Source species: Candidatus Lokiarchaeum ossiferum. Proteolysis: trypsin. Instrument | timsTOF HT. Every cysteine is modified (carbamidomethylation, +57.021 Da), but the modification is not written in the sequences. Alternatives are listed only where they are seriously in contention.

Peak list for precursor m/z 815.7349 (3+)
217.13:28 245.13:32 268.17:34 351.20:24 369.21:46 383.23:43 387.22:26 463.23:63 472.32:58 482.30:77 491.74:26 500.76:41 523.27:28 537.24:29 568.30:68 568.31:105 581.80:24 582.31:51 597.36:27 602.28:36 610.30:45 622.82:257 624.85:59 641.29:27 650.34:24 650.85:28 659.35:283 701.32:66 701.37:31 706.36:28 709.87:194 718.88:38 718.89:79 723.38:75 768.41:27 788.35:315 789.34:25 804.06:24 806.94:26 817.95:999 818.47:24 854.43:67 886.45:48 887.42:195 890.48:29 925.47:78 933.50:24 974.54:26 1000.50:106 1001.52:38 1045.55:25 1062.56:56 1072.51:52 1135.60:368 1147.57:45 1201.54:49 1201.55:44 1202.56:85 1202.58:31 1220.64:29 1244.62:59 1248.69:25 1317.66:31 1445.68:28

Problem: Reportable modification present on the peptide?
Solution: None.

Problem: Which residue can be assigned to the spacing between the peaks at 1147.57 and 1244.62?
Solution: The distance between the peaks is 97.05, which fits the residue mass of proline (P), 97.05.

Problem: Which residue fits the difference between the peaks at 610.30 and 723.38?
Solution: Taking the difference yields 113.08, in agreement with leucine or isoleucine (L/I), residue mass 113.08.

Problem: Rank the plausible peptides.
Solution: KGNYFIYEGEPFLVSTNDHSK
Confidence: 0.99

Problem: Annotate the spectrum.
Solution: 463.23 (b4), 491.74 (y9-H2O++), 500.76 (y9++), 610.30 (b5), 622.82 (y11++), 641.29 (b11-NH3++), 701.32 (y6), 706.36 (b6-NH3), 723.38 (b6), 788.35 (y7), 886.45 (b7), 887.42 (y8), 1000.50 (y9), 1072.51 (b9), 1147.57 (y10), 1201.55 (b10), 1244.62 (y11), 1445.68 (b12)

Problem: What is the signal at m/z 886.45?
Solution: The peak at m/z 886.45 is b7: the first 7 residues (KGNYFIY), charge 1+.

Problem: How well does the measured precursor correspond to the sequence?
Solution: A theoretical m/z of 815.7289 puts the error at +7.4 ppm.

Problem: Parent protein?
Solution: Translation initiation factor 5A (NEF87_004014, A0ABY6HZ57), residues 11 to 31.